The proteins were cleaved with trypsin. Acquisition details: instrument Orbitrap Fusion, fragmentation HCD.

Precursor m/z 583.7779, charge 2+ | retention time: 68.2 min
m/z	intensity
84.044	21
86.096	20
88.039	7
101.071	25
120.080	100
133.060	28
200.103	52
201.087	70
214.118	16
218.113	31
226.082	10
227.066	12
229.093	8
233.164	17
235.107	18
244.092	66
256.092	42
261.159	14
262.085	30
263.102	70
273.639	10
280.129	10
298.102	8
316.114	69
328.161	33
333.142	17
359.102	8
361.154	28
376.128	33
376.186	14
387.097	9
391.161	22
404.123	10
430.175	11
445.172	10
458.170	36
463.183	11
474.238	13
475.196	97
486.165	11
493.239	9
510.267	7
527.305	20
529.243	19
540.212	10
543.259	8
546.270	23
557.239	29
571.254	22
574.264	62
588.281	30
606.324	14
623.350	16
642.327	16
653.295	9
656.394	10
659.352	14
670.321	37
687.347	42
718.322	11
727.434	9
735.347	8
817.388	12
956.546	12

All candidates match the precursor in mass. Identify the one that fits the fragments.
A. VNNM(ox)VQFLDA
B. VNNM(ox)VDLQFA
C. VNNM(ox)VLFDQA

C
Per candidate, the matched b and y ions number 4 for A, 4 for B and 7 for C.

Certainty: secure, 99%
Labelled peaks: {"218.113": "y2", "333.142": "y3", "214.118": "b2", "328.161": "b3", "475.196": "b4", "574.264": "b5", "687.347": "b6", "200.103": "y2-H2O", "201.087": "y2-NH3", "316.114": "y3-NH3", "463.183": "y4-NH3", "458.170": "b4-NH3", "510.267": "b5-CH4SO", "557.239": "b5-NH3", "623.350": "b6-CH4SO", "670.321": "b6-NH3", "817.388": "b7-NH3", "546.270": "a5", "659.352": "a6", "229.093": "NN internal", "233.164": "LF-CO internal", "235.107": "FD-CO internal", "244.092": "DQ internal", "261.159": "LF internal", "262.085": "NM(ox) internal", "263.102": "FD internal", "361.154": "NM(ox)V internal", "376.128": "NNM(ox) internal", "376.186": "LFD internal", "391.161": "FDQ internal", "474.238": "NM(ox)VL internal", "84.044": "Imm-Q-NH3", "86.096": "Imm-L/I", "88.039": "Imm-D", "101.071": "Imm-Q", "120.080": "Imm-F"}